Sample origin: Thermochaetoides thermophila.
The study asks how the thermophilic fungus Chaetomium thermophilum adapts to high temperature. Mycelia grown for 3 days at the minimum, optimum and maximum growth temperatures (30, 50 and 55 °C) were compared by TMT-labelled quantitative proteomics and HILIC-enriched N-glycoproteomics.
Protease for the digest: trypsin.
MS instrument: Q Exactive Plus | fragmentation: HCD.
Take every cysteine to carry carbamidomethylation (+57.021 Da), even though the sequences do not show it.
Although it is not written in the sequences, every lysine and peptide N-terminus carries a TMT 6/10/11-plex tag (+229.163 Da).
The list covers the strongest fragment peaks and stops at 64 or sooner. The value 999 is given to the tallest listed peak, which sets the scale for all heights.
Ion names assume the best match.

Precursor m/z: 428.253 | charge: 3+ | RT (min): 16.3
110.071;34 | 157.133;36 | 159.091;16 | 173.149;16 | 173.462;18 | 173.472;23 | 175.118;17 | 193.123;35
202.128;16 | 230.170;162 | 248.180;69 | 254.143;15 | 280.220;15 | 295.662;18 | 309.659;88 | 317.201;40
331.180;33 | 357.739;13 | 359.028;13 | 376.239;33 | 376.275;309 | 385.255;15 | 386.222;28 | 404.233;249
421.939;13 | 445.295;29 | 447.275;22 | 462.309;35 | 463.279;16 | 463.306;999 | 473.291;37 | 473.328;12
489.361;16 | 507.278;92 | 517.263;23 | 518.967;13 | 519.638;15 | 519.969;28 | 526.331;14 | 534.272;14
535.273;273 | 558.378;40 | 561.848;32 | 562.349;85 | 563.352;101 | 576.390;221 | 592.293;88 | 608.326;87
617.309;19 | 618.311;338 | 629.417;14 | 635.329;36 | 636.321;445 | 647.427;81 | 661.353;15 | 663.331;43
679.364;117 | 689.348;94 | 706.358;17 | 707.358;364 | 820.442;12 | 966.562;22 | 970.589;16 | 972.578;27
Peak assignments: 376.275 [y1 +K] | 463.306 [y2 +S] | 576.390 [y3 +L] | 647.427 [y4 +A] | 317.201 [b1 +S] | 404.233 [b2 +S] | 535.273 [b3 +M] | 636.321 [b4 +T] | 707.358 [b5 +A] | 820.442 [b6 +L] | 445.295 [y2-H2O] | 558.378 [y3-H2O] | 629.417 [y4-H2O] | 386.222 [b2-H2O] | 517.263 [b3-H2O] | 618.311 [b4-H2O] | 689.348 [b5-H2O] | 376.239 [a2] | 507.278 [a3] | 608.326 [a4] | 679.364 [a5] | 230.170 [intact tag]
Assignment: SSMTALSK [0.99]
PTMs: only the fixed ones
Chemical formula: C49[13C]8H101N11[15N]2O17S
Matched intensity: 77%
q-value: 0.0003
Protein: Elongation factor 2 (CTHT_0033570, G0S5T7)